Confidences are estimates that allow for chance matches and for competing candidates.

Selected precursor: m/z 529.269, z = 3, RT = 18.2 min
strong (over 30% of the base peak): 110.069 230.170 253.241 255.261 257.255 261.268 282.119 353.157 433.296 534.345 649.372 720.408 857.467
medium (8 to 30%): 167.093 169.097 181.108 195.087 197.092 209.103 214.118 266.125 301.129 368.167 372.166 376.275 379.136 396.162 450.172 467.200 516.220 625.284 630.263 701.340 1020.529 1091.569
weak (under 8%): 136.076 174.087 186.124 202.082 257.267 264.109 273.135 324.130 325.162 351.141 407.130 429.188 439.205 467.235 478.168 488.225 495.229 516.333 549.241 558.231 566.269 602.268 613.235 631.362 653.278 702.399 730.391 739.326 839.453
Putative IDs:
1) VNSGHAYHADTGK[TMT6plex], almost certain
Modified residues: a TMT 6/10/11-plex tag on K13
Formula: C65[13C]4H105N20[15N]O22
Theoretical neutral mass: 1584.7848 Da
Intensity explained: 64%
Observed mass: 1584.785 Da
Stretches of unproven order: V1-N2, S3-H5
Explained peaks: 376.275: y1, 433.296: y2, 534.345: y3, 649.372: y4, 720.408: y5, 857.467: y6, 1020.529: y7, 1091.569: y8, 214.118: b2, 495.229: b5, 566.269: b6, 516.333: y3-H2O, 631.362: y4-H2O, 702.399: y5-H2O, 839.453: y6-H2O, 197.092: b2-NH3, 549.241: b6-NH3, 186.124: a2, 467.235: a5, 167.093: int GH-CO, 174.087: int NS-CO, 181.108: int HA-CO, 195.087: int GH, 202.082: int NS, 209.103: int HA, 264.109: int SGH-H2O, 266.125: int GHA, 273.135: int YH-CO, 282.119: int SGH, 301.129: int YH, 324.130: int HAD, 353.157: int SGHA, 372.166: int HAY, 396.162: int NSGH, 429.188: int GHAY, 136.076: Y immonium, 230.170: intact tag

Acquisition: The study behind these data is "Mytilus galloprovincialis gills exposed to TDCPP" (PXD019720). The sample comes from Mytilus galloprovincialis. Sample details: run type: fraction series; material: gills; mixed conditions: control, solvent control (acetone) and TDCPP 10 µg/L at 7 and 28 days; extract: high pH reversed-phase peptide fraction; fraction: fraction 7. Cleaved with trypsin. These spectra were measured on LTQ Orbitrap Elite.